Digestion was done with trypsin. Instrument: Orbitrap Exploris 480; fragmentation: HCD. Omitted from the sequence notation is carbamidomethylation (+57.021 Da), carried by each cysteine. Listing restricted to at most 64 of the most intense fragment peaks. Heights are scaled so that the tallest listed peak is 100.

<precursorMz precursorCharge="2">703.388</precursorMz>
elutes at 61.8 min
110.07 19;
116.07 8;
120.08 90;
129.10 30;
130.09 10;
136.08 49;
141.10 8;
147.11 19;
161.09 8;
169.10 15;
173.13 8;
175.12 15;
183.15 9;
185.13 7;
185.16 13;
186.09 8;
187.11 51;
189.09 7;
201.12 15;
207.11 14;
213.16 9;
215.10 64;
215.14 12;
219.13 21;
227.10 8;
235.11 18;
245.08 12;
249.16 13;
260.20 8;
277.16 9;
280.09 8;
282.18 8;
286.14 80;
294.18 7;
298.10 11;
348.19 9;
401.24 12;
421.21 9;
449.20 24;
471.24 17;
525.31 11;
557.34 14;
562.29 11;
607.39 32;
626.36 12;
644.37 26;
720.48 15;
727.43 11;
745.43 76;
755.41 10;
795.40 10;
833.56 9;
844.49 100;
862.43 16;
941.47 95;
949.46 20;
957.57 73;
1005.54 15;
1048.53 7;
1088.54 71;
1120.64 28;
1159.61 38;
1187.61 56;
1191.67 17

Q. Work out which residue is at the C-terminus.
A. Threonine (T).

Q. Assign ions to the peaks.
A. 401.24 is y4; 557.34 is y5 +R; 644.37 is y6 +S; 745.43 is y7 +T; 844.49 is y8 +V; 957.57 is y9 +L; 1120.64 is y10 +Y; 1191.67 is y11 +A; 215.10 is b2 +DV; 286.14 is b3 +A; 449.20 is b4 +Y; 562.29 is b5 +L; 1005.54 is b9; 215.14 is y2-H2O; 626.36 is y6-H2O; 187.11 is a2; 421.21 is a4; 141.10 is int(PA-CO); 161.09 is int(TS-CO); 169.10 is int(PA); 173.13 is int(VT-CO); 185.13 is int(AL); 185.16 is int(LV-CO); 189.09 is int(TS); 201.12 is int(VT); 207.11 is int(AY-CO); 213.16 is int(LV); 235.11 is int(AY); 249.16 is int(YL-CO); 277.16 is int(YL); 282.18 is int(PAL); 348.19 is int(AYL); 136.08 is imm(Y)

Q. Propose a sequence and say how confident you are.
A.
#1 DVAYLVTSRPALT	99%

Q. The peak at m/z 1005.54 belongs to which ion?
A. For m/z 1005.54, the assignment is b9: the first 9 residues (DVAYLVTSR), charge 1+.

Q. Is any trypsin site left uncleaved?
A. It has none.

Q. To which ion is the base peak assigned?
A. m/z 844.49 represents y8, namely the last 8 residues (VTSRPALT), charge 1+.

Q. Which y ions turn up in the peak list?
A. y4, y5, y6, y7, y8, y9, y10 and y11.